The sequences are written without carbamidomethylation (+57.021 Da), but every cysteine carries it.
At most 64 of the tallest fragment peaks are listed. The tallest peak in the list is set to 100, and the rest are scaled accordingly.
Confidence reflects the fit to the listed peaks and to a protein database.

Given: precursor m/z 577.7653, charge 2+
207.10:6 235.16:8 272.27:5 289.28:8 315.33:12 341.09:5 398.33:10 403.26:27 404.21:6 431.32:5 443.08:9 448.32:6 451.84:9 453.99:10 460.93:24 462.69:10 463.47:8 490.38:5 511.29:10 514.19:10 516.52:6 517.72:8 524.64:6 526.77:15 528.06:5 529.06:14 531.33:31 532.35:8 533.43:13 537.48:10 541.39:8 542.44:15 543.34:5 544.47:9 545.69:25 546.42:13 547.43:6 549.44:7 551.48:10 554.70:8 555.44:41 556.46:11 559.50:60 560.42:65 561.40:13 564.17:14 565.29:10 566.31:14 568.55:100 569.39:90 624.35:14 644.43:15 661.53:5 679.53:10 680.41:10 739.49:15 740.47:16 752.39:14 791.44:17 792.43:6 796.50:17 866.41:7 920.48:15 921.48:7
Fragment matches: 289.28 = y2, 403.26 = y3, 531.33 = y4, 644.43 = y5, 791.44 = y6, 920.48 = y7, 460.93 = y7²⁺, 542.44 = y8²⁺, 235.16 = b2, 511.29 = b4, 624.35 = b5, 752.39 = b6, 866.41 = b7, 272.27 = y2-NH3, 207.10 = a2, 568.55 = p-H2O²⁺, 404.21 = y3 isotope, 532.35 = y4 isotope, 792.43 = y6 isotope, 921.48 = y7 isotope
Best match: AYEM(ox)LQNNR 99%
PTMs: oxidation on M4 | Formula: C47H75N15O17S | Theoretical neutral mass: 1153.5186 Da | Matched intensity: 34% | Bonds covered: 7 of 8 | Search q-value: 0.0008 | Neutral mass: 1153.516 Da | Residues the ladder does not order: N8-R9

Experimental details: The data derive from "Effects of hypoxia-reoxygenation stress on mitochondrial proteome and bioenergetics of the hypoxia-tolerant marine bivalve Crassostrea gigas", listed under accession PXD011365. Derived from Magallana gigas. Conditions of this sample: material: gill mitochondria; extract: phosphoprotein-enriched mitochondrial proteins. Proteolytic enzyme: trypsin. Fragment masses are of low resolution, good to about 0.5 m/z.